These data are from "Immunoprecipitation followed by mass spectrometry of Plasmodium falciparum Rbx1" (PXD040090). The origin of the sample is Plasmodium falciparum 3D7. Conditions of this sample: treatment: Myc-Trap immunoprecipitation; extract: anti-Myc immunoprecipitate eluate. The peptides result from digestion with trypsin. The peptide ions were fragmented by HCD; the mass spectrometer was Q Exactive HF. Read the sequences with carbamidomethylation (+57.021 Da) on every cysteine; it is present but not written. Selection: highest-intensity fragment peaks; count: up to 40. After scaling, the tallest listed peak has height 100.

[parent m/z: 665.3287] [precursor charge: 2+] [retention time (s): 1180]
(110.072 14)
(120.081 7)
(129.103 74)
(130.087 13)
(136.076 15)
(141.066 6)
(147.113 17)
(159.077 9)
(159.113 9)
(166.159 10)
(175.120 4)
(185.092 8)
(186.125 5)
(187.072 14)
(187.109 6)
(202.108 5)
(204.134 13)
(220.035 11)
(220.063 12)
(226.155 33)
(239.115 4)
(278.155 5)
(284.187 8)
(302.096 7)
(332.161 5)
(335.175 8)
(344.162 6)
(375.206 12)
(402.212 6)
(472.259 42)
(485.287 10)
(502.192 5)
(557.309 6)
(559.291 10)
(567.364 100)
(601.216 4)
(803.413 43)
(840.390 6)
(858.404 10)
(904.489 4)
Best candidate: GEDPKPFSPPMK
Confidence: very strong
Intensity explained: 49%
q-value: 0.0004
Protein's organism: Plasmodium falciparum
Measured neutral mass: 1328.643 Da
Order taken from the database: G1-E2, P4-K5, P6-F7
Identified fragments: 147.113 is y1, 278.155 is y2, 375.206 is y3, 472.259 is y4, 559.291 is y5, 803.413 is y7, 402.212 is y7²⁺, 187.072 is b2, 302.096 is b3, 858.404 is b8, 129.103 is y1-H2O, 130.087 is y1-NH3, 840.390 is b8-H2O, 159.077 is a2, 332.161 is internal PFS, 557.309 is internal PKPFS, 120.081 is F immonium